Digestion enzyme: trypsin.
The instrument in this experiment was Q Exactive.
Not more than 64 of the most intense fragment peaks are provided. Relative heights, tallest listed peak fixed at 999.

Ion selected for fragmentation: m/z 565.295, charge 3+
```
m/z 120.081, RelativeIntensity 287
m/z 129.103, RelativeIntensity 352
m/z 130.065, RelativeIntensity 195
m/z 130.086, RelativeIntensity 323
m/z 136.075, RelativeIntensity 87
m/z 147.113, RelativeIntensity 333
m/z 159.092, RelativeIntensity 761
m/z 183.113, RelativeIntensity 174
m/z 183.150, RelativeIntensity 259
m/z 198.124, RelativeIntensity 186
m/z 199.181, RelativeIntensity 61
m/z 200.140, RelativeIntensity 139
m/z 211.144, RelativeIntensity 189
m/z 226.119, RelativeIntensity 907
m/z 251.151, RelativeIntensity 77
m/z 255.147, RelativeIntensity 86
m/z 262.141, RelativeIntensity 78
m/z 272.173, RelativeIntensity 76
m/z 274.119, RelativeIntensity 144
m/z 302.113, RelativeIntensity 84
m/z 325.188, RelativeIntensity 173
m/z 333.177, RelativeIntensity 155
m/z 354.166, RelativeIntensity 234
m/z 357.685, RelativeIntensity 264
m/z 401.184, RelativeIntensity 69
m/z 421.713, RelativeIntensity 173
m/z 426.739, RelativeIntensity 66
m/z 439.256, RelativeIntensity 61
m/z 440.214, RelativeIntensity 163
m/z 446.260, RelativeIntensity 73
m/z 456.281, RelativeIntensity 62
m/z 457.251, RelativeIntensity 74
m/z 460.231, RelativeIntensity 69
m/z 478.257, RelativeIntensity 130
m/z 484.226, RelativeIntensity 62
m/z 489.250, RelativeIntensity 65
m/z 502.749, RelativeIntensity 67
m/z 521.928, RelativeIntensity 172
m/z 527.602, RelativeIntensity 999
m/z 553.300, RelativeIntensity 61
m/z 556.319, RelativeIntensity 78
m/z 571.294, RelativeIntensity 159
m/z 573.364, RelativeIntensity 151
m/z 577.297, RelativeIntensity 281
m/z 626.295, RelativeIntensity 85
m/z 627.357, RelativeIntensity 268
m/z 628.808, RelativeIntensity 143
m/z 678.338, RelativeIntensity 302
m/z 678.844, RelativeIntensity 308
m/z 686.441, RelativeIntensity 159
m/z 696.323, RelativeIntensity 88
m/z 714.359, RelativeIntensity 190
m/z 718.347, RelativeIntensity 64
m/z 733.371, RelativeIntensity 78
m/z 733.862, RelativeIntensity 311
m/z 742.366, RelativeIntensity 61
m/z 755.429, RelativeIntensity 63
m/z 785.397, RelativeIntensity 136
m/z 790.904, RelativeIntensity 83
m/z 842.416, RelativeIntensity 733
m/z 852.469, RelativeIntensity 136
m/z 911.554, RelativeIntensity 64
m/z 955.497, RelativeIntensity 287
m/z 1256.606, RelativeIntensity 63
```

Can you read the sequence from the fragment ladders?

The precursor ion (m/z 565.295, charge 3+) has a neutral mass of 1692.863 Da.

From a start of water plus a proton (19.018), the y ions read from the C-terminal end:
y1 147.113: +128.095 = K
y2 262.141: +115.028 = D
y3 333.177: +71.036 = A
y4 446.260: +113.083 = L/I
y5 577.297: +131.037 = M
y6 714.359: +137.062 = H
y7 785.397: +71.038 = A
y8 842.416: +57.019 = G
y9 955.497: +113.081 = L/I
y11 1256.606: +301.109 = a gap that may be D + W (this step gives no order)
From the final y ion to the full peptide (MH+): 437.26 = a gap (residues unknown)

Take a proton (1.007) as the start and read the b series from the N-terminus:
b2 211.144: +210.137 = a gap that may be L/I + P (this step gives no order)
b? 553.300: +342.156 = a gap (residues unknown)
b? 852.469: +299.169 = a gap that may be L/I + W (this step gives no order)

b 211.144 plus y 1256.606 differs from the neutral mass plus two protons by 227.13 = a gap that may be A + R, or L/I + N, or Q + V (this step gives no order)
b 553.300 plus y 1256.606 differs from the neutral mass plus two protons by 115.03 = D
b 553.300 plus y 955.497 differs from the neutral mass plus two protons by 186.08 = W

Partial sequence: [210.137 Da][227.13 Da]DWLGAHMLADK. I and L are not distinguished.

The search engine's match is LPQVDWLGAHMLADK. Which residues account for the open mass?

LP accounts for the 210.137 gap (calc. 210.137).
QV accounts for the 227.13 gap (calc. 227.127).
Its calculated mass is 1692.866 Da, and the precursor gives 1692.863.

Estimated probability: 0.99
Fragment matches: 129.103 (y1-H2O); 130.086 (y1-NH3); 147.113 (y1); 159.092 (immonium W); 183.150 (a2); 198.124 (internal PQ-CO); 211.144 (b2); 226.119 (internal PQ); 262.141 (y2); 274.119 (internal DW-CO); 302.113 (internal DW); 325.188 (internal PQV); 333.177 (y3); 357.685 (y6^2); 401.184 (internal VDW); 421.713 (y8^2); 440.214 (internal PQVD); 446.260 (y4); 478.257 (y9^2); 527.602 (y14^3); 553.300 (b5); 571.294 (y10^2); 577.297 (y5); 626.295 (internal PQVDW); 628.808 (y11^2); 678.338 (y12^2); 678.844 (y12^2 13C); 714.359 (y6); 733.371 (y13-H2O^2); 733.862 (y13-NH3^2); 742.366 (y13^2); 785.397 (y7); 790.904 (y14^2); 842.416 (y8); 852.469 (b7); 955.497 (y9); 1256.606 (y11)